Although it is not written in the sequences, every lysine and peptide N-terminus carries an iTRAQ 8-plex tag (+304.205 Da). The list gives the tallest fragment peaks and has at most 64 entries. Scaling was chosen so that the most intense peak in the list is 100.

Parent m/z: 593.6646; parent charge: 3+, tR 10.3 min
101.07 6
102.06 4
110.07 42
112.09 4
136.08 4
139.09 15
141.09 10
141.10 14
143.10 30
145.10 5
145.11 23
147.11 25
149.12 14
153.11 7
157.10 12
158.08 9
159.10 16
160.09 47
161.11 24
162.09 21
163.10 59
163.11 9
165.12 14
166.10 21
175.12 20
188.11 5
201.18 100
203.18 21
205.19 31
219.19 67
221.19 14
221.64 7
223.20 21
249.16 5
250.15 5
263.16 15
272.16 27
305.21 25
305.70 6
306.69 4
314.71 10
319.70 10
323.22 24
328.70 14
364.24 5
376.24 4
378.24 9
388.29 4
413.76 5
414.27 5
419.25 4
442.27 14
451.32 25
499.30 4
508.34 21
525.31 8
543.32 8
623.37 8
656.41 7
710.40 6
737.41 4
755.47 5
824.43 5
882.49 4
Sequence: HTIVAENSDGK
Match confidence: firm
Mass error: -3.6 ppm
Bond coverage: 10 of 10
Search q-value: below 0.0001
Precursor neutral mass: 1777.972 Da
Stretches of unproven order: none
Fragment matches: {"110.07": "H immonium", "272.16": "b2 2+", "451.32": "y1", "305.21": "tag ion", "508.34": "y2", "263.16": "b2-H2O 2+", "442.27": "b1", "328.70": "b3 2+", "319.70": "b3-H2O 2+", "378.24": "b4 2+", "543.32": "b2", "525.31": "b2-H2O", "623.37": "y3", "221.64": "b1 2+", "656.41": "b3", "710.40": "y4", "414.27": "a1", "824.43": "y5", "413.76": "b5 2+", "755.47": "b4", "102.06": "E immonium"}

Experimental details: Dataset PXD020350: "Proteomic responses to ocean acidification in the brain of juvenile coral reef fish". The sample under study is from Acanthochromis polyacanthus. Recorded for this sample: material: whole brain; time: juvenile, 5 weeks old; extract: protein, tryptic peptides, SCX fractionated; mixed channels: control and elevated CO2 (short-term, long-term, inter-generational) for sensitive and tolerant parental phenotypes. Protein digestion was performed with trypsin. Instrument of acquisition: Q Exactive HF.